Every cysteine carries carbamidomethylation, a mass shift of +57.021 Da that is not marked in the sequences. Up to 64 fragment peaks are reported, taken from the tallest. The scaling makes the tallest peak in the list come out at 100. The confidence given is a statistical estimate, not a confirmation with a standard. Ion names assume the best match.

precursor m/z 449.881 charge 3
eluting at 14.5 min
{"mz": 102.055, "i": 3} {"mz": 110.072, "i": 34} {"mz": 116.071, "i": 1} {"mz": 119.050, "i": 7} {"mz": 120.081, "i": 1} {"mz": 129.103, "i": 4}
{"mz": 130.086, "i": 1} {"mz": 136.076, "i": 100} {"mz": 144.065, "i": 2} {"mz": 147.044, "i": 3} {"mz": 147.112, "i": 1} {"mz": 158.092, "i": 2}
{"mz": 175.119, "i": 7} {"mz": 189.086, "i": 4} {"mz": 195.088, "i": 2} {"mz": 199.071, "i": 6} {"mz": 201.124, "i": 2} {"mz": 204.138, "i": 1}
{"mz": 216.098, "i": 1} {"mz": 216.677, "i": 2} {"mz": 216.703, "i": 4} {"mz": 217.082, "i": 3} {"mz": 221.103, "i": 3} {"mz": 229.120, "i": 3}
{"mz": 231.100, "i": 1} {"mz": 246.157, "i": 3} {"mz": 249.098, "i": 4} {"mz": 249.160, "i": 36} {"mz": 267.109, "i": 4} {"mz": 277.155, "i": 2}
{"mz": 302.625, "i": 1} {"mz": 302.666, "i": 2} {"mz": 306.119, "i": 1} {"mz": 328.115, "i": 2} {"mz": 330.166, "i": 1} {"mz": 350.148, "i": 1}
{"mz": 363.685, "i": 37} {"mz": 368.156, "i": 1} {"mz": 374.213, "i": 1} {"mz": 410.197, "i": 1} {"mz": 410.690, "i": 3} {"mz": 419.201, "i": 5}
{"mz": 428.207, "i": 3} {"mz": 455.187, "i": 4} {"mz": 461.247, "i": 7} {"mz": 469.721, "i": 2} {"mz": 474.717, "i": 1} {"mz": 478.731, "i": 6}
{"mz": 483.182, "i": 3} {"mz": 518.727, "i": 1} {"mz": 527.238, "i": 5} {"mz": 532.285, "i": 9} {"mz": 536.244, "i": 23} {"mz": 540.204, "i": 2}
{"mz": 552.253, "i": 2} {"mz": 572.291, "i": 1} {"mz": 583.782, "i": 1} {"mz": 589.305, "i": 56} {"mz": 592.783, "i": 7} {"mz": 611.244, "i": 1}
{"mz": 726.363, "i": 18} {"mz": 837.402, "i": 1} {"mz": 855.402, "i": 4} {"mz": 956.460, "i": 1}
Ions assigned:
y1 +R 175.119
y2 +A 246.157
y3 +Q 374.213
y4 +S 461.247
y5 +A 532.285
y6 +G 589.305
y7 +H 726.363
y7^2 363.685
y8 +E 855.402
y8^2 428.207
y9 +T 956.460
y9^2 478.731
y10^2 +D 536.244
y11^2 +I 592.783
b2 +YI 277.155
y1-17 158.092
y8-18 837.402
y8-18^2 419.201
y9-18^2 469.721
y10-18^2 527.238
y11-18^2 583.782
a2 249.160
internal DT-28 189.086
internal HG 195.088
internal DT-18 199.071
internal ID-28 201.124
internal SQ 216.098
internal DT 217.082
internal ID 229.120
internal TE 231.100
internal EH-18 249.098
internal EH 267.109
internal IDT 330.166
internal TEH-18 350.148
internal TEH 368.156
internal DTEH 483.182
imm(E) 102.055
imm(H) 110.072
imm(Y) 136.076
Proposed peptides: {"YIDTEHGASQAR": "confident, 99%"}
Modifications: none
Molecular formula: C56H86N18O21
Calculated monoisotopic mass: 1346.6215 Da
Bonds covered: 11 of 11
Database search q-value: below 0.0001
Protein: Protein transport protein SEC23 (EmuJ_000529300, A0A068Y4C2)
Taxon: Echinococcus multilocularis
Residues whose order the peaks leave open: none

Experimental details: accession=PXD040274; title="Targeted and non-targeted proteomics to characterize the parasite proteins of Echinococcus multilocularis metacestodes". The analysed material came from Echinococcus multilocularis. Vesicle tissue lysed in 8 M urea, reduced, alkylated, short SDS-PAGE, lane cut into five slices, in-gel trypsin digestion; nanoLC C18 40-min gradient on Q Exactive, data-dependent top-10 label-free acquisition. Protein digestion was performed with trypsin. The peptide ions were fragmented by HCD.